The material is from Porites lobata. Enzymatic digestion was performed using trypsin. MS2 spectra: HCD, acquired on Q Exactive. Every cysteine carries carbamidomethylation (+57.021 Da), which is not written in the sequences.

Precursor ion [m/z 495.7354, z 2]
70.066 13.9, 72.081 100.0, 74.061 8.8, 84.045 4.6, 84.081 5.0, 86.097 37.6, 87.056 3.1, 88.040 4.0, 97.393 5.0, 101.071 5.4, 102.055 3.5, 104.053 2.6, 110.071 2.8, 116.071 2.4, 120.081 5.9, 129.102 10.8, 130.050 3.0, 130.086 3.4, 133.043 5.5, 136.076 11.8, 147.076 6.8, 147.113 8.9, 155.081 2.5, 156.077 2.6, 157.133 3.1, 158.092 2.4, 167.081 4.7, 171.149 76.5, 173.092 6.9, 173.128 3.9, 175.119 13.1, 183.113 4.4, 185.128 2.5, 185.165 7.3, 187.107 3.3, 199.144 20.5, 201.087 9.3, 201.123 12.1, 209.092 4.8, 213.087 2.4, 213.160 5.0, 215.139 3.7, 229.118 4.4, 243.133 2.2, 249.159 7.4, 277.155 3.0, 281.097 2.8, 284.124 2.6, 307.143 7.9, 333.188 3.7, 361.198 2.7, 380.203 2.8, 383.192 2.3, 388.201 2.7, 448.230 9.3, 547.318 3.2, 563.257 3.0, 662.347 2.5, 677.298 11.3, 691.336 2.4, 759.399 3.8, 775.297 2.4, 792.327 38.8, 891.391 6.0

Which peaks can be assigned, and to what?
175.119: y1, 361.198: y2, 448.230: y3, 563.257: y4, 677.298: y5, 792.327: y6, 891.391: y7, 199.144: b2, 158.092: y1-17, 775.297: y6-17, 171.149: a2, 72.081: imm V, 87.056: imm N, 88.040: imm D

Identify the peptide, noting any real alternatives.
1. VVDNDSWR (secure)

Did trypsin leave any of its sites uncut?
Zero.